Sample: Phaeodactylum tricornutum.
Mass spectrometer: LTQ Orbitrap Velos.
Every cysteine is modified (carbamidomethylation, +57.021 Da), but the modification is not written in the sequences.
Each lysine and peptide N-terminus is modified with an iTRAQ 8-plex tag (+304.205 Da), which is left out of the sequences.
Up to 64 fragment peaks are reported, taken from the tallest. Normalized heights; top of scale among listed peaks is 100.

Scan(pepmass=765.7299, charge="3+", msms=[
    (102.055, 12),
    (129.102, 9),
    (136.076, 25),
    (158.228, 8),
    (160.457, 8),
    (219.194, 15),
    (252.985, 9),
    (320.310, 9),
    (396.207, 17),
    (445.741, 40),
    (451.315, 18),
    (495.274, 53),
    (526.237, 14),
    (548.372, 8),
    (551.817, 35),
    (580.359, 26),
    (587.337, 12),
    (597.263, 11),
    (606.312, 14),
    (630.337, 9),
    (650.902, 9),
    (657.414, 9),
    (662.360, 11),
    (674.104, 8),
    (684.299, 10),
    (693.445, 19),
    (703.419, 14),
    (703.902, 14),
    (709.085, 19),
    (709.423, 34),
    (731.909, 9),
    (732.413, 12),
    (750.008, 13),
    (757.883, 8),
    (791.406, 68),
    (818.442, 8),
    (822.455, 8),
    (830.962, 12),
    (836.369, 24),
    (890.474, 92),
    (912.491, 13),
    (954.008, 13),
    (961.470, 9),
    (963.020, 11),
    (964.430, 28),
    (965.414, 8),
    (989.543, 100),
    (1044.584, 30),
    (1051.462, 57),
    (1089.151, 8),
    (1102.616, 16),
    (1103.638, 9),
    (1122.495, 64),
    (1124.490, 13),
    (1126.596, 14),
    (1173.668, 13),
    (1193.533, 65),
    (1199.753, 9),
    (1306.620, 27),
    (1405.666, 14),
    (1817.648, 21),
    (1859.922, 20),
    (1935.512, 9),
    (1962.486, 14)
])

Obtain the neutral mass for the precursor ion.
Evaluating 3 × (m/z − 1.00728) gives 2294.168 Da.

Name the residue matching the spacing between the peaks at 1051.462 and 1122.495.
The distance between the peaks is 71.033, which fits the residue mass of alanine (A), 71.037.

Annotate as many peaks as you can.
606.31 -> y4 | 836.37 -> y6 | 964.43 -> y7 | 1051.46 -> y8 | 526.24 -> y8(2+) | 1122.50 -> y9 | 1193.53 -> y10 | 597.26 -> y10(2+) | 1306.62 -> y11 | 1405.67 -> y12 | 662.36 -> b3 | 791.41 -> b4 | 890.47 -> b5 | 989.54 -> b6 | 1102.62 -> b7 | 1173.67 -> b8 | 102.06 -> immonium E | 1103.64 -> b7 isotope

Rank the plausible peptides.
* DLEEVVLAASQDDFFHR | 0.99

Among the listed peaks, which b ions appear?
b3, b4, b5, b6, b7 and b8.